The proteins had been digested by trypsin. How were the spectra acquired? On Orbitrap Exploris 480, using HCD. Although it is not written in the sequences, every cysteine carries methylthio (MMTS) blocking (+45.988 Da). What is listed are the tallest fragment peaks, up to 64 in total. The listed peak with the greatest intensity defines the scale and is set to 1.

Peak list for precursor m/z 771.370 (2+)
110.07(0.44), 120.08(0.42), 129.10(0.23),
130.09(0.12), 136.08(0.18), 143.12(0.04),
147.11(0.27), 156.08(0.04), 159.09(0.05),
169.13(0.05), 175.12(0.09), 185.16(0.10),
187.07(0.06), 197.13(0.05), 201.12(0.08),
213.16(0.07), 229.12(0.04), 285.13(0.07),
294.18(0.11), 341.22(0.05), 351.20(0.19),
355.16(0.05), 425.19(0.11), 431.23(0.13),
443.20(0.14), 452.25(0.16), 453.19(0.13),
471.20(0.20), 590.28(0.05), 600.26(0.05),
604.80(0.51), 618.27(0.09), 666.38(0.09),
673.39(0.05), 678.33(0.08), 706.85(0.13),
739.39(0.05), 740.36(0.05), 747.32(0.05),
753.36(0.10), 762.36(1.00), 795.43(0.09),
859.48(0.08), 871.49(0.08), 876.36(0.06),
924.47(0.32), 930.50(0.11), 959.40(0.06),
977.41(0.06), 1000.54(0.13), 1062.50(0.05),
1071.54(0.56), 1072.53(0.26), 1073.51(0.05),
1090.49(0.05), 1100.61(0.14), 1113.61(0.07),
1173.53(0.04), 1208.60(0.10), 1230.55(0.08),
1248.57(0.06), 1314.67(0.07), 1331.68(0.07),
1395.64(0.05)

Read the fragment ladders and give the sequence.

The precursor has m/z 771.370 and charge 2+, which gives a neutral mass of 1540.725 Da.

In the y series, reading runs from the C-terminus and begins at water plus a proton (19.018):
y1 147.11: +128.09 = K
y2 294.18: +147.07 = F
y3 351.20: +57.02 = G
y4 452.25: +101.05 = T
y6 666.38: +214.13 = a gap consistent with L/I + T
y7 795.43: +129.05 = E
y8 924.47: +129.04 = E
y9 1071.54: +147.07 = F
y10 1208.60: +137.06 = H
The last y ion falls 333.13 short of MH+, which corresponds to a gap consistent with F + W, or M(+15.99) + W

b ions read from the N-terminal end; the starting point is a proton (1.007):
b ion 187.07: +186.06 = a gap consistent with W, or A + D, or E + G
b ion 471.20: +284.13 = a gap consistent with F + H
b ion 618.27: +147.07 = F
b ion 747.32: +129.05 = E
b ion 876.36: +129.04 = E
b ion 977.41: +101.05 = T
b ion 1090.49: +113.08 = L/I
b ion 1248.57: +158.08 = a gap consistent with A + S, or G + T
b ion 1395.64: +147.07 = F
Delta mass, final b ion to full peptide (MH+ minus water): 128.08 = K

From b 187.07, y 1208.60 and the neutral mass: 147.07 = F

So far the sequence reads <186.06>FHFEETLTGFK, with masses in place of the unread parts. L is written for L/I.

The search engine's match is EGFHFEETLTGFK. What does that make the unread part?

The gap of 186.06 is EG, calculated 186.064.
Peptide mass: 1540.720 Da (calculated).

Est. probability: 0.99
Peaks accounted for:
- 110.07: imm(H)
- 120.08: imm(F)
- 129.10: y1-H2O
- 130.09: y1-NH3
- 147.11: y1
- 187.07: b2
- 285.13: internal-FH
- 294.18: y2
- 351.20: y3
- 443.20: a4
- 452.25: y4
- 453.19: b4-H2O
- 471.20: b4
- 590.28: a5
- 600.26: b5-H2O
- 604.80: y10^2
- 618.27: b5
- 666.38: y6
- 678.33: y11^2
- 706.85: y12^2
- 747.32: b6
- 762.36: p-H2O^2
- 795.43: y7
- 876.36: b7
- 924.47: y8
- 959.40: b8-H2O
- 977.41: b8
- 1071.54: y9
- 1090.49: b9
- 1173.53: b10-H2O
- 1208.60: y10
- 1230.55: b11-H2O
- 1248.57: b11
- 1395.64: b12